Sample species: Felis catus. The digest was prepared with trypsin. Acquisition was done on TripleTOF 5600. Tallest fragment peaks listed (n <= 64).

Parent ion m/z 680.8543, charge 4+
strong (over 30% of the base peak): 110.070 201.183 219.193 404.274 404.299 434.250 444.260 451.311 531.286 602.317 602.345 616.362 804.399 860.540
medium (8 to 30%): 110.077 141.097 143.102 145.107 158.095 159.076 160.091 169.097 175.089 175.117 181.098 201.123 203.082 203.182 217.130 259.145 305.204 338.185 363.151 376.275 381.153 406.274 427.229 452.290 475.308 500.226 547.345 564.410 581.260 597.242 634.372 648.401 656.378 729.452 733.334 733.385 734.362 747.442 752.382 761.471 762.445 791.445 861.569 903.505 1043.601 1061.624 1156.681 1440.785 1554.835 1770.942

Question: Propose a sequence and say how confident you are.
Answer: (+304.21)-EISLLNSIHENFSQAMASPATR
Certainty: 0.99

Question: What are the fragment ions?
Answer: 110.07 [H immonium], 158.10 [y1-NH3], 159.08 [int. AS], 169.10 [int. PA], 175.09 [int. AM-CO], 175.12 [y1], 201.12 [int. IS], 203.08 [int. AM], 259.15 [y2-NH3], 381.15 [int. HEN], 427.23 [y4-NH3], 434.25 [b1], 444.26 [y4], 531.29 [y5], 547.35 [b2], 602.32 [y6], 616.36 [b3-H2O], 634.37 [b3], 656.38 [b9++], 729.45 [b4-H2O], 747.44 [b4], 804.40 [y8], 860.54 [b5], 1043.60 [b7-H2O], 1061.62 [b7], 1156.68 [b8-H2O], 1440.79 [b10], 1554.84 [b11], 1770.94 [b13-H2O]

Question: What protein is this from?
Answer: Coiled-coil domain-containing protein 93 (CCDC93, A0ABI7WLX0), residues 541 to 562.

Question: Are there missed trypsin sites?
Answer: Missed sites: 0.